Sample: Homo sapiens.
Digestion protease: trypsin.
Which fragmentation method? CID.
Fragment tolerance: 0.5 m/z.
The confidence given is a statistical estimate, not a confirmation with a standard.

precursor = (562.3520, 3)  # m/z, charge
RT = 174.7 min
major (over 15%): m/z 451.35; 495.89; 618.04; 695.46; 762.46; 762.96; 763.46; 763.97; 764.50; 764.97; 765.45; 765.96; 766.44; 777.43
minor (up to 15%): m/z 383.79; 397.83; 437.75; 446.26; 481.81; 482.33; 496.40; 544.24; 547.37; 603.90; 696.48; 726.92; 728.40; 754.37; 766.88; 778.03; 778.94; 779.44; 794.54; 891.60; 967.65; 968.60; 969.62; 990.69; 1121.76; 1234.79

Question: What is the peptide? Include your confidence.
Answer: (tmtpro)-RIGYPVMIK(tmtpro)
Estimated confidence: 0.98

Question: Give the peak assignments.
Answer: y(1) (451.35) | b(6)++ (495.89) | y(3) (695.46) | b(8)++ (618.04) | y(4)-NH3 or b(4)-NH3 (777.43) | y(4) or b(4) (794.54) | b(5)++ or y(5)++ (446.26) | y(4)++ or b(4)++ (397.83) | y(2)-NH3 (547.37) | b(6) (990.69) | y(3) isotope (696.48) | b(8) (1234.79) | y(8)-H2O++ (603.90) | b(7) (1121.76)

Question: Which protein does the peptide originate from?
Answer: Methylcrotonoyl-CoA carboxylase subunit alpha, mitochondrial (MCCC1, Q96RQ3), residues 197 to 205.